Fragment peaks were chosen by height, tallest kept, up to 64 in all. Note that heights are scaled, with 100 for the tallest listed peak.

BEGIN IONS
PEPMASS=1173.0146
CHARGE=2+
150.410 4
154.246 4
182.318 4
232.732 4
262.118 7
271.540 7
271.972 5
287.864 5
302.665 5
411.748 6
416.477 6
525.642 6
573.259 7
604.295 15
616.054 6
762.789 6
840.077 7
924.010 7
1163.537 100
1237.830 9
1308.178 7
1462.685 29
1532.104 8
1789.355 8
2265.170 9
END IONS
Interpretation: YAFNEEEGELPEWFAQEEK 60%
Observed mass: 2344.015 Da
Peak labels:
262.12: internal FN
573.26: y9-18^2
604.30: y5
1163.54: y9
1462.69: y12

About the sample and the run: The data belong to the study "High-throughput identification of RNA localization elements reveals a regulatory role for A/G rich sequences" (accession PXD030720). The sample originates from Mus musculus. Recorded for this sample: material: RNA pull-down eluate from differentiated neuronal cell lysate; extract: desthiobiotinylated RNA affinity purification. Digestion of the proteins employed trypsin. Run on Q Exactive HF. Fragment peaks have been charge-reduced to 1+ wherever their charge could be determined.